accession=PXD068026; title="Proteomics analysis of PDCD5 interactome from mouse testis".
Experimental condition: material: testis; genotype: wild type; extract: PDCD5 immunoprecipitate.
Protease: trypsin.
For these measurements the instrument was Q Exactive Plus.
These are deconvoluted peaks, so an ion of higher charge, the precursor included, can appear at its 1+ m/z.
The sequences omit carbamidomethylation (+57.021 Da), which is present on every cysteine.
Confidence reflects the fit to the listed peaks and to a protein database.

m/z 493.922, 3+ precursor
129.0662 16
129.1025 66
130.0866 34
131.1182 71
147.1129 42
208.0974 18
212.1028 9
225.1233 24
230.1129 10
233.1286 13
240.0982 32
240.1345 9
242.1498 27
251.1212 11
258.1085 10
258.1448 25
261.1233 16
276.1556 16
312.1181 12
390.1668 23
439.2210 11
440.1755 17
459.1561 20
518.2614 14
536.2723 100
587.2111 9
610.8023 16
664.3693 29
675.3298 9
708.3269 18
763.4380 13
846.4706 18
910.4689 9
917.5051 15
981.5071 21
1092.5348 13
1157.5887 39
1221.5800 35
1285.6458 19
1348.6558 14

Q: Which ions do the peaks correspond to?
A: 147.1129 = y1 +K, 276.1556 = y2 +E, 439.2210 = y3 +Y, 536.2723 = y4 +P, 664.3693 = y5 +K, 763.4380 = y6 +V, 910.4689 = y7 +M(+15.99), 981.5071 = y8 +A, 242.1498 = b2 +LQ, 129.1025 = y1-H2O, 130.0866 = y1-NH3, 258.1448 = y2-H2O, 518.2614 = y4-H2O, 846.4706 = y7-CH4SO, 917.5051 = y8-CH4SO, 1092.5348 = y9-H2O, 1221.5800 = y10-NH3, 610.8023 = y10-H2O^2, 1348.6558 = y11-H2O, 675.3298 = y11-NH3^2, 225.1233 = b2-NH3, 230.1129 = internal QE-CO, 233.1286 = internal PY-CO, 240.0982 = internal QE-H2O, 258.1085 = internal QE, 261.1233 = internal PY, 390.1668 = internal PYE

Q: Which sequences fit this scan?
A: LQQEAM(+15.99)VKPYEK (confident)

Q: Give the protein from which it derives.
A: Phosducin-like protein 2 (Pdcl2, Q78Y63), residues 37 to 48.